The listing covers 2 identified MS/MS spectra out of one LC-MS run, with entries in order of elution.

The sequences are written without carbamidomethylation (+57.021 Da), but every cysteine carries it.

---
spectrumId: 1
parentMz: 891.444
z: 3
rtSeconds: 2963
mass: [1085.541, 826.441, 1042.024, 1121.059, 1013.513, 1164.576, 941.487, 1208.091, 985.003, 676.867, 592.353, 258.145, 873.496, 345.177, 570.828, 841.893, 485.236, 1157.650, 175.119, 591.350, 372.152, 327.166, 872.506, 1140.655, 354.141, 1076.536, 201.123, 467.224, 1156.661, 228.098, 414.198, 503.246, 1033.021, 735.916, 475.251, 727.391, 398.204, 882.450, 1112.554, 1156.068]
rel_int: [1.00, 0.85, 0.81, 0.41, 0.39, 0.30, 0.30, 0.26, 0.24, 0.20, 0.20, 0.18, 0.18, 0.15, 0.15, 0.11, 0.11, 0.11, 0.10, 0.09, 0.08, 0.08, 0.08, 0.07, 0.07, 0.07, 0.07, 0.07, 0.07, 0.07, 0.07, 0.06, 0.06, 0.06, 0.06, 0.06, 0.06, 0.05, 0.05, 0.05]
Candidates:
  SGISSASGGSTEPTTPDSERPAQALLR [secure]
Calculated mass: 2671.3049 Da | Share of listed intensity explained: 83% | Bonds covered: 13 of 26 | Observed mass: 2671.310 Da
Assignments:
- 175.12: y1
- 201.12: internal-IS
- 258.15: b3
- 327.17: b4-18
- 345.18: b4
- 414.20: b5-18
- 475.25: a6
- 485.24: b6-18
- 503.25: b6
- 570.83: y10^2+
- 676.87: y12^2+
- 727.39: y13^2+
- 826.44: y15^2+
- 882.45: y16-17^2+
- 941.49: y17^2+
- 985.00: y18^2+
- 1013.51: y19^2+
- 1033.02: y20-18^2+
- 1042.02: y20^2+
- 1076.54: y21-18^2+
- 1085.54: y21^2+
- 1112.55: y22-17^2+
- 1121.06: y22^2+
- 1140.66: y10
- 1156.07: y23-17^2+
- 1164.58: y23^2+
- 1208.09: y24^2+

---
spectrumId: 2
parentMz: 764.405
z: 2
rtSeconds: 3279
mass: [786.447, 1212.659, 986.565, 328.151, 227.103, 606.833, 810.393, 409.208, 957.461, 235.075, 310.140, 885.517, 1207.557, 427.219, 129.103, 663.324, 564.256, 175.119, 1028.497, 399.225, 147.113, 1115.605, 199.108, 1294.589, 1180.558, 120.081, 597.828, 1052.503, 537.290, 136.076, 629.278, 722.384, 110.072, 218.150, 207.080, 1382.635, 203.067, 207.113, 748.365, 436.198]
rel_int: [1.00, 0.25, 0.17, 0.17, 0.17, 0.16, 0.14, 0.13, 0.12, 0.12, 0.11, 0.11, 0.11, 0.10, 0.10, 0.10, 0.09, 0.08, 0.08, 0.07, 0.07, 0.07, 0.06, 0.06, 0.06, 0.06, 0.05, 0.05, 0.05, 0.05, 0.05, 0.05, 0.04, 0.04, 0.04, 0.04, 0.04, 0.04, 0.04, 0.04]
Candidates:
  SDIPETVPLSTVNR [secure]
Calculated mass: 1526.7940 Da | Share of listed intensity explained: 60% | Bonds covered: 7 of 13 | Observed mass: 1526.795 Da
Assignments:
- 175.12: y1
- 199.11: internal-PE-28
- 203.07: b2
- 227.10: internal-PE
- 310.14: internal-PET-18
- 328.15: internal-PET
- 399.23: internal-PLST
- 427.22: internal-PETV
- 597.83: y11-18^2+
- 606.83: y11^2+
- 786.45: y7
- 885.52: y8
- 986.57: y9
- 1115.61: y10
- 1212.66: y11

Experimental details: Species: Homo sapiens. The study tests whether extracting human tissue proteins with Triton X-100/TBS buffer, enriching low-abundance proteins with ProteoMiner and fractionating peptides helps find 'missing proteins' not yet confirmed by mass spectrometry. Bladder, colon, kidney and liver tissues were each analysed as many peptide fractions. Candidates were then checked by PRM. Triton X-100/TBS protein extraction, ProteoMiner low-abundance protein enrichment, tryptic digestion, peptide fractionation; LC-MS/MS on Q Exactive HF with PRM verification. The sample: material: bladder tissue; method: LC-MS/MS, Q Exactive HF. Note that fragmentation was by HCD.